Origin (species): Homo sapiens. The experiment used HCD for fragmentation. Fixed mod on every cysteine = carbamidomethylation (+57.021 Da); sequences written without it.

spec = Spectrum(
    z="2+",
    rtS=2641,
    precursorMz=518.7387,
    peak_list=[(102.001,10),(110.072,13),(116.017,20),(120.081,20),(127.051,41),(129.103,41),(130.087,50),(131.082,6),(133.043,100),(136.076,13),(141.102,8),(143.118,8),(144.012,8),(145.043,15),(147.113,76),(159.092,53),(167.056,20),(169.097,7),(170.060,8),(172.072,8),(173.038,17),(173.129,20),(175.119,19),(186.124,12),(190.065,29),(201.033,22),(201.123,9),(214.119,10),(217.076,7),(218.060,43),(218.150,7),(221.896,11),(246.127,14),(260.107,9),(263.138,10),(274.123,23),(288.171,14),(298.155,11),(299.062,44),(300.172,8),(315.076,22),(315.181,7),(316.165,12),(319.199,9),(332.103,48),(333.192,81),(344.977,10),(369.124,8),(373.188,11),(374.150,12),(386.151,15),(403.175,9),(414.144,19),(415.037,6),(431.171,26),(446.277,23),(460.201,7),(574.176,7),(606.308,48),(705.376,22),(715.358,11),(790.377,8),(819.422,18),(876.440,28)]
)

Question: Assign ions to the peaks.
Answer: 147.11: y1, 333.19: y2, 446.28: y3, 606.31: y4, 705.38: y5, 819.42: y6, 876.44: y7, 218.06: b2, 332.10: b3, 431.17: b4, 129.10: y1-H2O, 130.09: y1-NH3, 315.18: y2-H2O, 316.17: y2-NH3, 315.08: b3-NH3, 414.14: b4-NH3, 574.18: b5-NH3, 133.04: a1, 190.07: a2, 403.18: a4, 172.07: int. GN, 186.12: int. NV-CO, 214.12: int. NV, 246.13: int. CL-CO, 260.11: int. VC, 274.12: int. CL, 300.17: int. LW, 373.19: int. VCL, 374.15: int. NVC, 460.20: int. CLW, 159.09: imm. W

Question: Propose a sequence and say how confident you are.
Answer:
1. CGNVCLWK (confidence 99%)

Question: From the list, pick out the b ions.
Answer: b2, b3 and b4.

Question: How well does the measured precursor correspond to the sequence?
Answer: The m/z calculates to 518.7388, so the error is -0.2 ppm.